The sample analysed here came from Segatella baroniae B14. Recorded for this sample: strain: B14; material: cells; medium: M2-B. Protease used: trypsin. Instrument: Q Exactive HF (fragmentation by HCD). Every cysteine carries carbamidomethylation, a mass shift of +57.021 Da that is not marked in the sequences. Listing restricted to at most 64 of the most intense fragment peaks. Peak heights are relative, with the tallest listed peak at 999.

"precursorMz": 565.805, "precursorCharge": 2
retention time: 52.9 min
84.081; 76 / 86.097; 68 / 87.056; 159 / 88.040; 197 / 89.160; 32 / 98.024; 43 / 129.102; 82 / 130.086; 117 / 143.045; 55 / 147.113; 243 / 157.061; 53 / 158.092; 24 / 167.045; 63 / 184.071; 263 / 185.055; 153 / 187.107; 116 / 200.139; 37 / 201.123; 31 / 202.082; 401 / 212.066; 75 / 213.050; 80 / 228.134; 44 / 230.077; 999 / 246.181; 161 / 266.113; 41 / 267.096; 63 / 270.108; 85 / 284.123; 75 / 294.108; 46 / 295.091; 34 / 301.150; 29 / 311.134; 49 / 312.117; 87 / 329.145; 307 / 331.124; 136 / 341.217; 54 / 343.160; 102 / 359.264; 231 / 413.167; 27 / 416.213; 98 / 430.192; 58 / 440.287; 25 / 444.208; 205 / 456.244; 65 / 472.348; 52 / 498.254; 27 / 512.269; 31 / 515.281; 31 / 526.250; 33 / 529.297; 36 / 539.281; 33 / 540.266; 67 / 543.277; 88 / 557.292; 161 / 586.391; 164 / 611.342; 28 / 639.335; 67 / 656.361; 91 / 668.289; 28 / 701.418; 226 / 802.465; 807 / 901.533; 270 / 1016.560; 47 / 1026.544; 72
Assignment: NDVTDNILVK (confidence 0.99)
Modified residues: none
Chemical formula: C48H83N13O18
Cleavages seen: 9 of 9
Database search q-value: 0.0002
Protein match: Peptidyl-prolyl cis-trans isomerase (PBR_1214, D8DZA2)
Residues: 75-84
Organism: Segatella baroniae
Neutral mass: 1129.595 Da
Order not fixed by the main ion series: none
Marked peaks: 230.08 = b2; 802.47 = y7; 202.08 = a2; 329.15 = b3; 901.53 = y8; 147.11 = y1; 359.26 = y3; 701.42 = y6; 444.21 = int(TDNI); 88.04 = imm D; 586.39 = y5; 246.18 = y2; 557.29 = p-NH3++; 87.06 = a1; 331.12 = int(TDN); 130.09 = y1-NH3; 343.16 = int(DNI); 312.12 = b3-NH3; 129.10 = y1-H2O; 213.05 = b2-NH3; 84.08 = imm K-NH3; 212.07 = b2-H2O; 86.10 = imm L/I; 456.24 = int(DNIL); 430.19 = b4; 341.22 = int(NIL); 472.35 = y4; 311.13 = b3-H2O; 1016.56 = y9; 228.13 = int(NI); 200.14 = int(NI-CO); 201.12 = int(VT); 301.15 = a3; 413.17 = b4-NH3; 440.29 = int(NILV)